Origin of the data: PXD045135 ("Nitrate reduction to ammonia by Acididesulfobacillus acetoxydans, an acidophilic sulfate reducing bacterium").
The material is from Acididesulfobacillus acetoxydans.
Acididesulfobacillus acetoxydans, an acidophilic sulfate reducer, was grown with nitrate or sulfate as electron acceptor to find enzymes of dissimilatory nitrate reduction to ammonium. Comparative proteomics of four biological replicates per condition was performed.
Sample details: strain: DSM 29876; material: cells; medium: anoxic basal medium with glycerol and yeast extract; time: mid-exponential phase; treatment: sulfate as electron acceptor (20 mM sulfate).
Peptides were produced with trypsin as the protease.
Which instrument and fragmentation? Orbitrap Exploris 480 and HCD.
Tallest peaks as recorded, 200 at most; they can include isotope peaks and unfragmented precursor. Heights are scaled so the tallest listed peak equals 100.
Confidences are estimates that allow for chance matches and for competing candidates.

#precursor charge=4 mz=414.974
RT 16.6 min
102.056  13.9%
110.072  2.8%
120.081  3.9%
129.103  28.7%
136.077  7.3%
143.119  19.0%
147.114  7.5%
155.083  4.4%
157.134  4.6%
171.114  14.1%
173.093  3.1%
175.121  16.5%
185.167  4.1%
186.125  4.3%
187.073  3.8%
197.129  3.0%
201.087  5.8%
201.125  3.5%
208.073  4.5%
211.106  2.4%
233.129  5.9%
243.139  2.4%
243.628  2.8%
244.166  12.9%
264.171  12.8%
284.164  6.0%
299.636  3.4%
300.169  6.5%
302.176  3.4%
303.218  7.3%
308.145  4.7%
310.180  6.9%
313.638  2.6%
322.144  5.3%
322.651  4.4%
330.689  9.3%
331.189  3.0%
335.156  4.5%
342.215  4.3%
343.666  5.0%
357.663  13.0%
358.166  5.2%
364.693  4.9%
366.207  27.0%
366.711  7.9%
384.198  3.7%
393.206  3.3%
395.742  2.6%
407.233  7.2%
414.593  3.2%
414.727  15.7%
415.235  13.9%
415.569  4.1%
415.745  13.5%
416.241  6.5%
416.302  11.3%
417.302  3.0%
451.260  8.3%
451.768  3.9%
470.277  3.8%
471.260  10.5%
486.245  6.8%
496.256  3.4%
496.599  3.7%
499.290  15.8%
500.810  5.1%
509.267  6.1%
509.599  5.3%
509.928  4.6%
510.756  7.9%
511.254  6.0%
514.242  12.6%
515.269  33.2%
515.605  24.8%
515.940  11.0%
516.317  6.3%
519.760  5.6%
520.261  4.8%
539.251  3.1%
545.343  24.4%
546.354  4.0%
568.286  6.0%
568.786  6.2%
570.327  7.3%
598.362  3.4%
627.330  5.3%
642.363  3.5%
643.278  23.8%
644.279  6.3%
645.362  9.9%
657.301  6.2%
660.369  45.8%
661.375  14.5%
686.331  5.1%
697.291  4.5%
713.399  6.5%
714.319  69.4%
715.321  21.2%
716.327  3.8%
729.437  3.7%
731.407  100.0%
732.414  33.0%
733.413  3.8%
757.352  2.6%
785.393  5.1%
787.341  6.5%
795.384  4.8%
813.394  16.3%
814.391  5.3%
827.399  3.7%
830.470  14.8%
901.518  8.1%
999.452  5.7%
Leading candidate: IGDRNAEAVADELKR, very high
Mods: none
Monoisotopic mass: 1655.8591 Da
Intensity explained: 45%
Backbone bonds with an ion: 10 of 14
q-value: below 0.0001
Protein's organism: Acididesulfobacillus acetoxydans
Neutral mass: 1655.867 Da
Order not fixed by the main ion series: D3-A6, E12-L13
Fragment assignments: 102.056 [imm. E] | 143.119 [a2] | 171.114 [b2] | 173.093 [internal AE-CO] | 175.121 [y1] | 187.073 [internal AD] | 201.087 [internal AE] | 264.171 [y4-H2O 2+] | 303.218 [y2] | 330.689 [y5 2+] | 331.189 [y5 2+ 13C] | 366.207 [y6 2+] | 366.711 [y6 2+ 13C] | 407.233 [y7-NH3 2+] | 451.260 [y8 2+] | 496.256 [y13 3+] | 515.269 [y14 3+] | 515.605 [y14 3+ 13C] | 515.940 [y14 3+ 13C2] | 539.251 [b5-NH3] | 545.343 [y4] | 627.330 [b6] | 642.363 [y5-H2O] | 660.369 [y5] | 661.375 [y5 13C] | 713.399 [y6-H2O] | 731.407 [y6] | 732.414 [y6 13C] | 733.413 [y6 13C2] | 827.399 [b8] | 830.470 [y7] | 901.518 [y8]